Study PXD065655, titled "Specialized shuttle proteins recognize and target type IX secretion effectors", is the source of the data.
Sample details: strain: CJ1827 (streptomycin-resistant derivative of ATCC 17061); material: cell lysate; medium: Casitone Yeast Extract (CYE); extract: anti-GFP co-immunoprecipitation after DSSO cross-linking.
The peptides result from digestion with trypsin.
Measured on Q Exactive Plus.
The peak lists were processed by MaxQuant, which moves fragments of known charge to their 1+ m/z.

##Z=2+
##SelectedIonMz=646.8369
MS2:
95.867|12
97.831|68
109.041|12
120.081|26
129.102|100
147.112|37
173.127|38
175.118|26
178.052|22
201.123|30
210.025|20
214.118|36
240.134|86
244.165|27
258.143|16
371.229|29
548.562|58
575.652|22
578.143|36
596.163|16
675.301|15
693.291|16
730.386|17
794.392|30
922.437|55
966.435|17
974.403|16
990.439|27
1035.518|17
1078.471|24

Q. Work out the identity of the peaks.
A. 147.11 y1 +K | 244.17 y2 +P | 794.39 y7 | 922.44 y8 +Q | 1035.52 y9 +I | 258.14 b2 +EK | 371.23 b3 +I | 129.10 y1-H2O | 730.39 y7-CH4SO | 240.13 b2-H2O | 120.08 F immonium

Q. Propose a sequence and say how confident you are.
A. EKIQAFM(ox)ANPK [99%]

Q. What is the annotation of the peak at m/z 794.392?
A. The m/z 794.392 peak is y7, meaning the last 7 residues (AFMANPK), charge 1+.